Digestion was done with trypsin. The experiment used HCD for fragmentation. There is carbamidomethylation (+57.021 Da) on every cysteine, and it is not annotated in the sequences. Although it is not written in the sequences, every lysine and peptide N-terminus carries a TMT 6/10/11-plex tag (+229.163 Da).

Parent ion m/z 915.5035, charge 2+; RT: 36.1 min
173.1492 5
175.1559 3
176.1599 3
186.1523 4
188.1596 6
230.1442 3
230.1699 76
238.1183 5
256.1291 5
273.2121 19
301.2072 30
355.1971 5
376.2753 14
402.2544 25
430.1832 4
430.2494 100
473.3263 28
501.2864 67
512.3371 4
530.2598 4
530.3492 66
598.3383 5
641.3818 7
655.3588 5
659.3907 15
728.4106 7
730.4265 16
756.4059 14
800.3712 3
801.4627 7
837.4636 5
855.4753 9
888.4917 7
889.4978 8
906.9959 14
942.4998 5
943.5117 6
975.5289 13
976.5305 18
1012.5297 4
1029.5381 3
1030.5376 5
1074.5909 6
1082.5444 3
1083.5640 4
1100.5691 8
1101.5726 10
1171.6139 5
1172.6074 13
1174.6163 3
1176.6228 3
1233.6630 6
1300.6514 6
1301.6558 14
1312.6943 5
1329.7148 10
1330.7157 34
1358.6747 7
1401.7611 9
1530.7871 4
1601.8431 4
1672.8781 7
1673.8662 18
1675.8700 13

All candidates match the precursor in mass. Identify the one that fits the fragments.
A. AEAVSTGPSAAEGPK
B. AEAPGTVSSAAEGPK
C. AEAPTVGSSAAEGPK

AEAPGTVSSAAEGPK, candidate B. Per candidate, the matched b and y ions number 16 for A, 22 for B and 19 for C.

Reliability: secure, 99%
What each peak is: 376.28 (y1), 473.33 (y2), 530.35 (y3), 659.39 (y4), 730.43 (y5), 801.46 (y6), 888.49 (y7), 975.53 (y8), 1074.59 (y9), 1329.71 (y12), 301.21 (b1), 430.25 (b2), 501.29 (b3), 598.34 (b4), 655.36 (b5), 756.41 (b6), 855.48 (b7), 942.50 (b8), 1029.54 (b9), 1100.57 (b10), 1171.61 (b11), 1300.65 (b12), 512.34 (y3-H2O), 641.38 (y4-H2O), 1312.69 (y12-NH3), 837.46 (b7-H2O), 273.21 (a1), 402.25 (a2), 728.41 (a6), 907.00 (precursor-NH3^2), 238.12 (int. PGT-H2O), 256.13 (int. PGT), 355.20 (int. PGTV), 230.17 (whole tag), 1101.57 (b10 isotope)